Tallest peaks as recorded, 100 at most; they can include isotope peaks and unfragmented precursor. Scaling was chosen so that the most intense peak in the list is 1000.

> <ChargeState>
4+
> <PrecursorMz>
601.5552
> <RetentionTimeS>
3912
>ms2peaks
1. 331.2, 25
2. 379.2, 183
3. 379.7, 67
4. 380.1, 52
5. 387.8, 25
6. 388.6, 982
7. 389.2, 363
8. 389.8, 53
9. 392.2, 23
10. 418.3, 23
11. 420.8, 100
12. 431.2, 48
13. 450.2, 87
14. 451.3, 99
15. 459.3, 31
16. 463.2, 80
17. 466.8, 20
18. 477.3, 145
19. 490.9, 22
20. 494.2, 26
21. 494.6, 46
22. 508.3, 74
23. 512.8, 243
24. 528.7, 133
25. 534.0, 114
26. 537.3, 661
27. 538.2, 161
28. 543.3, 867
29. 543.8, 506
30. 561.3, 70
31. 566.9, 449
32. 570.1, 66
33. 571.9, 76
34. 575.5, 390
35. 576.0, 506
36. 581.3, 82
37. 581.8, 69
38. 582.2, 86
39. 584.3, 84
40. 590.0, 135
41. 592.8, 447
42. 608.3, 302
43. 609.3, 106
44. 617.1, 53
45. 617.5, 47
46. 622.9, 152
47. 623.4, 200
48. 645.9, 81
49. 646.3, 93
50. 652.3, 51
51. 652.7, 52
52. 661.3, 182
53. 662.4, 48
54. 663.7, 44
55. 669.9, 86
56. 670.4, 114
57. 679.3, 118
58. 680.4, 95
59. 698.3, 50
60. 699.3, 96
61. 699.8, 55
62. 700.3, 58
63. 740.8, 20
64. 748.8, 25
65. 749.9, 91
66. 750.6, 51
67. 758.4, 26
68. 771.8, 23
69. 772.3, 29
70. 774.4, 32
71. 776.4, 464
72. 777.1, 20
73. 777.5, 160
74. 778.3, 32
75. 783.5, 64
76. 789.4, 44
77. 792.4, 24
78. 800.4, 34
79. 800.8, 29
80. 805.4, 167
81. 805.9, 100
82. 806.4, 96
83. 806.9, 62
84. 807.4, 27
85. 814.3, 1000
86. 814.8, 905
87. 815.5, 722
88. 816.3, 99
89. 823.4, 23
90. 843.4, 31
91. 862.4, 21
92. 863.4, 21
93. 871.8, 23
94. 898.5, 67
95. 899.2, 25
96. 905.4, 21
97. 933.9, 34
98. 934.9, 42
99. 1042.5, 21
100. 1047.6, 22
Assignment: (+304.21)-LNELSFHDHTEPAASAGFR
P(correct): 0.99
Close rivals: none found
Chemical formula: C100[13C]7H160N28[15N]2O33
Mass error: -0.9 ppm
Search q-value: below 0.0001
Source protein: Oxidoreductase (KY5_6929, A0A291QK96)
Species: Streptomyces formicae
Explained peaks: 379.2 is y3 +GFR, 450.2 is y4 +A, 537.3 is y5 +S, 608.3 is y6 +A, 679.3 is y7 +A, 776.4 is y8 +P, 388.6 is y8^2, 905.4 is y9 +E, 698.3 is y13^2, 771.8 is y14^2 +F, 418.3 is b1 +(+304.21)-L, 661.3 is b3 +NE, 774.4 is b4 +L, 699.3 is b9^2, 749.9 is b10^2 +T, 814.3 is b11^2 +E, 543.3 is b11^3, 898.5 is b13^2 +PA, 758.4 is y8-18, 805.4 is b11-18^2, 538.2 is y5 iso1, 609.3 is y6 iso1

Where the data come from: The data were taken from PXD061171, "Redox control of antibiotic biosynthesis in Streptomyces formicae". The sample derives from Streptomyces formicae. Experimental condition: material: whole-cell biomass; medium: SFM agar; time: 5 days growth. Enzymatic digestion was performed using trypsin. Fragmentation: CID; instrument: Orbitrap Eclipse. Fragment masses are of low resolution, good to about 0.5 m/z.